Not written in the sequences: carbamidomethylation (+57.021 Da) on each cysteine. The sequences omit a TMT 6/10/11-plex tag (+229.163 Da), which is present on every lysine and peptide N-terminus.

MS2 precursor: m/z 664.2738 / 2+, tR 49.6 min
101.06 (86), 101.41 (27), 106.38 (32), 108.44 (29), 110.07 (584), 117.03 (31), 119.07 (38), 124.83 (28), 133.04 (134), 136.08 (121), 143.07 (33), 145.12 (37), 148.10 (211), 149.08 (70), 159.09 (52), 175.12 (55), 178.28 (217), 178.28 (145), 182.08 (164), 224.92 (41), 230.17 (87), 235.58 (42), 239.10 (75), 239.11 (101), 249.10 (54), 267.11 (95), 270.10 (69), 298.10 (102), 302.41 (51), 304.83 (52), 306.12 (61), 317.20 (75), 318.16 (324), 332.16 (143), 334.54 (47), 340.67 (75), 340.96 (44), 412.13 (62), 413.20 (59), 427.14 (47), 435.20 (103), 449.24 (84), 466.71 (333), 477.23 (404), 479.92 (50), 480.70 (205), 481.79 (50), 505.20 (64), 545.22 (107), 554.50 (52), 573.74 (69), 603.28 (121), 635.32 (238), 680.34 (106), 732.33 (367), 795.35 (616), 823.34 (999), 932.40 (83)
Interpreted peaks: [(110.07, "Imm-H"), (133.04, "Imm-C(cam)"), (136.08, "Imm-Y"), (159.09, "Imm-W"), (182.08, "y1"), (230.17, "cleaved tag"), (239.10, "y2"), (239.11, "HE-CO internal"), (249.10, "HE-H2O internal"), (267.11, "HE internal"), (270.10, "CH-CO internal"), (298.10, "CH internal"), (317.20, "b1"), (427.14, "CHE internal"), (449.24, "a2"), (477.23, "b2"), (480.70, "b5++"), (505.20, "y4"), (545.22, "b6++"), (573.74, "b7++"), (635.32, "a3"), (795.35, "a4"), (823.34, "b4")]
Peptide call: SCWCHEGY
ID confidence: fairly high
Modifications: only the fixed ones
Elemental formula: C54[13C]4H79N14[15N]O17S2
Theoretical neutral mass: 1326.5324 Da
Matched intensity: 58%
Cleavages seen: 6 of 7
Observed mass: 1326.533 Da
Termini: one end was not made by the enzyme
Order not shown by the fragments: W3-C4

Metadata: Organisms in this study: Canis lupus familiaris and Angiostrongylus vasorum. Sample details: material: plasma (citrate); health: healthy; tmt channels: Angiostrongylus vasorum ESP-treated and PBS control, 5 dogs each; extract: post-polymer N-terminal peptides (TAILS). Peptides were produced with trypsin as the protease. Recorded with HCD fragmentation (instrument: Orbitrap Fusion Lumos).